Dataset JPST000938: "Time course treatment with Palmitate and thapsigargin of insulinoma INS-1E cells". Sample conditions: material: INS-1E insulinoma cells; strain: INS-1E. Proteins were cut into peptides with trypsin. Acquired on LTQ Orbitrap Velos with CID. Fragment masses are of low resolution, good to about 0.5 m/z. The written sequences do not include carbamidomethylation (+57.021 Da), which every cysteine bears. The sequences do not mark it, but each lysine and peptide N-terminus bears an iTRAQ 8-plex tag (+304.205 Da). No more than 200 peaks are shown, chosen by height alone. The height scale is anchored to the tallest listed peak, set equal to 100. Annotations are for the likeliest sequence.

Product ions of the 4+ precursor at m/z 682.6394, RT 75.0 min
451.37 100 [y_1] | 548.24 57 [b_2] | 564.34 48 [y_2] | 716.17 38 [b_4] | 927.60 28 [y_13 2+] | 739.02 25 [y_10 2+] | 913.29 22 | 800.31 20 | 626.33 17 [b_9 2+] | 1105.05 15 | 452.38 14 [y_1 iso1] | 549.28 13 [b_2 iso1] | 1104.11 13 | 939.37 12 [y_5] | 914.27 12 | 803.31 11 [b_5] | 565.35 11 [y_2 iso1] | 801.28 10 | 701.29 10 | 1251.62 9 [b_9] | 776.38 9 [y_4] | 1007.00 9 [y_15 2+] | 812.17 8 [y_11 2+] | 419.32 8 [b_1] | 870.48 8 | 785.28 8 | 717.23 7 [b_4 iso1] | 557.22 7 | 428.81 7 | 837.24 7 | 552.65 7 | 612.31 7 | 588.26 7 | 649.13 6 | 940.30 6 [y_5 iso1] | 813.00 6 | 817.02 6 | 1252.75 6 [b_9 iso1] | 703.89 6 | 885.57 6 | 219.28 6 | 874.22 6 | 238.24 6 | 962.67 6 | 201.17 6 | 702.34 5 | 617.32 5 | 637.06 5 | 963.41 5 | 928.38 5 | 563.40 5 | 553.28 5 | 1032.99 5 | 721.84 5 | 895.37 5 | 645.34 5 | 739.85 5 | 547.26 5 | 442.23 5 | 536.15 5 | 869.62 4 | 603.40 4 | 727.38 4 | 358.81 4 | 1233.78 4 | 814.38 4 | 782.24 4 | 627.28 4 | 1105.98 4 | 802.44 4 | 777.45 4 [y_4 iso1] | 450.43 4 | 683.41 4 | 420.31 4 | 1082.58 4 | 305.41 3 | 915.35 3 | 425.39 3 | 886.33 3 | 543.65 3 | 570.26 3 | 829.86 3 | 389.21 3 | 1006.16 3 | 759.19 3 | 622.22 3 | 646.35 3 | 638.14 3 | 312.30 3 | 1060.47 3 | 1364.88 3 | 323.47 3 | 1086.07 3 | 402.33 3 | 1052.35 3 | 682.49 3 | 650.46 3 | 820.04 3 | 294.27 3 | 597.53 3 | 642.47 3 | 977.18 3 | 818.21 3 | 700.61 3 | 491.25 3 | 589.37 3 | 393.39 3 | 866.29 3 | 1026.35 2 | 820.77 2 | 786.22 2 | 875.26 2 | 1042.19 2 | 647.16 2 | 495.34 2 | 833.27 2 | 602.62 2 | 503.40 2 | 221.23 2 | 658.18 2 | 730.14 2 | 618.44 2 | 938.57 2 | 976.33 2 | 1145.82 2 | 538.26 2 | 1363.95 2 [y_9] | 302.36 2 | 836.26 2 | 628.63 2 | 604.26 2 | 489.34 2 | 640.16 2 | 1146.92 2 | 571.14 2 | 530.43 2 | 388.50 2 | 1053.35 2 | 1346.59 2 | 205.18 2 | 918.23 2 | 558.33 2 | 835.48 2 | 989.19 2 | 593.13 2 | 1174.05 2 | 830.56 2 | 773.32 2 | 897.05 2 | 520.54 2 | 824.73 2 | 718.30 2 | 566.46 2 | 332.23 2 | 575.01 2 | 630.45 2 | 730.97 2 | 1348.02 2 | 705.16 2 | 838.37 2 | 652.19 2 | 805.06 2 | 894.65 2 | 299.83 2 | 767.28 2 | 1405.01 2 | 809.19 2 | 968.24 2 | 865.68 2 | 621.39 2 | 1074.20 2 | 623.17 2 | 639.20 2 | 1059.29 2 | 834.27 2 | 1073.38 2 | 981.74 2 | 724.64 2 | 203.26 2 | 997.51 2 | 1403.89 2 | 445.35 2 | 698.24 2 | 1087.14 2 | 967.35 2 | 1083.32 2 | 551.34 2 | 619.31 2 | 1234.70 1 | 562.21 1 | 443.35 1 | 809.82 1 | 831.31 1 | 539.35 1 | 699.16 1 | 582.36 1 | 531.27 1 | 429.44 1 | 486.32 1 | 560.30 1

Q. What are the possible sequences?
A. NEPASADDFLPTLIYIVLK (secure)

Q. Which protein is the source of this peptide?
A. RAB guanine nucleotide exchange factor 1 (Rabgef1, A0A8I6ABA8, Rattus norvegicus), residues 331 to 349.

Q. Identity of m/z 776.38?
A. m/z 776.38: y_4, the last 4 residues (IVLK), charge 1+.